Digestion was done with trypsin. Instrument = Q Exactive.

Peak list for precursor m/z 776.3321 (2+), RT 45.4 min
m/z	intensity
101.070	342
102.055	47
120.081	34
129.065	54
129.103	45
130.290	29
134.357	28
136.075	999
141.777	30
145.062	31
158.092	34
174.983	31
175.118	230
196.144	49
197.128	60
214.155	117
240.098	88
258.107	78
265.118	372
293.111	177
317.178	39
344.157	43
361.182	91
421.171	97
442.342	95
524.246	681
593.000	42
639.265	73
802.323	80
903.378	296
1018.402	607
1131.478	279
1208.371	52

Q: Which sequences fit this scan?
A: YEQLDTYDYGER, 0.99

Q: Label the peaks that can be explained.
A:
m/z 175.12: y1+
m/z 361.18: y3+
m/z 524.25: y4+
m/z 639.27: y5+
m/z 802.32: y6+
m/z 903.38: y7+
m/z 1018.40: y8+
m/z 1131.48: y9+
m/z 293.11: b2+
m/z 421.17: b3+
m/z 158.09: y1-NH3+
m/z 344.16: y3-NH3+
m/z 265.12: a2+
m/z 240.10: internal EQ-H2O
m/z 258.11: internal EQ
m/z 101.07: imm. Q
m/z 102.06: imm. E
m/z 136.08: imm. Y

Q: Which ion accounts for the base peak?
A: The peak at m/z 136.075 is the ion imm. Y, which here means the immonium ion of tyrosine.

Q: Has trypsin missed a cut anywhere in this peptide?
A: No missed sites.

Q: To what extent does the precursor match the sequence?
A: From the calculated m/z, 776.3335, an error of -1.8 ppm follows.